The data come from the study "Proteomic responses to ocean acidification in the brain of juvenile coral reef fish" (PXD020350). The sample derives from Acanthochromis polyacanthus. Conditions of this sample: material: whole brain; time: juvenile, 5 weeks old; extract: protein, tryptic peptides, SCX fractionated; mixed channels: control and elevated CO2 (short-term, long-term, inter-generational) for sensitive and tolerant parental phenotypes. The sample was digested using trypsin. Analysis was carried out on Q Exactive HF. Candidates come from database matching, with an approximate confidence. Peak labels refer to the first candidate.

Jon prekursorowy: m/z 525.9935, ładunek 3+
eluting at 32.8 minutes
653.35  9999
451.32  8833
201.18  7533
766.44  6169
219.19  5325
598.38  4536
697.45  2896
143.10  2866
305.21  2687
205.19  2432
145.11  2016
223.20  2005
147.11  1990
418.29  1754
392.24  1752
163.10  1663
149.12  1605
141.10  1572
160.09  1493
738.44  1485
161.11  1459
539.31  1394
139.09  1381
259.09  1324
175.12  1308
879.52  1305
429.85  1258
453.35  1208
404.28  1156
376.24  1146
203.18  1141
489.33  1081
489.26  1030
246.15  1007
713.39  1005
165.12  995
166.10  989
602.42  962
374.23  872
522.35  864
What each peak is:
b3 653.35
y1 451.32
b4 766.44
y2 598.38
y3 697.45
whole tag 305.21
b1 392.24
a4 738.44
b2 539.31
b5 879.52
What it could be:
* (itraq8)-SFNLIVFK(itraq8), probability 99%
Formula: C62[13C]14H122N16[15N]2O17; Error: -3.7 ppm; Share of listed intensity explained: 44%; Cleavages seen: 7 of 7